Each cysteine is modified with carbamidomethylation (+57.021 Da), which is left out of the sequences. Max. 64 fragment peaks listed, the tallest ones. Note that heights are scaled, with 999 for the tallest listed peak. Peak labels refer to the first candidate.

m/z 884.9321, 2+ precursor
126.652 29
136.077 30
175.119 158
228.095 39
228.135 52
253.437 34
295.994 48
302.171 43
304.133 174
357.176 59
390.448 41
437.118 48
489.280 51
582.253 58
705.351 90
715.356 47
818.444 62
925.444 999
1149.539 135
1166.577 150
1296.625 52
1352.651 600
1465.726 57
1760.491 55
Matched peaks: 175.119 (y1 +R), 582.253 (y4 +EYD), 925.444 (y7 +PFV), 1166.577 (y9 +QI), 1352.651 (y11 +GE), 1465.726 (y12 +I), 304.133 (b3 +VGM[Oxidation]), 136.077 (imm Y)
Peptide candidates: {"VGM[Oxidation]IGEQIPFVEYDR": "probable, 90%"}
PTMs: oxidation on M3; Monoisotopic mass: 1767.8502 Da; Share of listed intensity explained: 71%; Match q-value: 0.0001; From protein: Uncharacterized protein LOC113496989 (LOC113496989, A0A7E5VV68); Species: Trichoplusia ni; Order taken from the database: V1-M3, G5-E6, Q7-I8, P9-V11, E12-D14

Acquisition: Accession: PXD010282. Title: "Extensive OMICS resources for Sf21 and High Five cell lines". The study's record names Spodoptera frugiperda and Trichoplusia ni. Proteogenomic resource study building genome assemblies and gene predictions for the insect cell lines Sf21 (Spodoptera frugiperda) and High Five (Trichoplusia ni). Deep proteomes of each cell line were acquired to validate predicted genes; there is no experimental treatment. Experimental condition: strain: High Five; material: cells; extract: tryptic peptides, high pH reversed-phase prefractionated; method: MaxQuant Andromeda peak list, HCD FTMS. Enzyme: trypsin. The software merged each recognised isotope cluster into one peak at charge 1.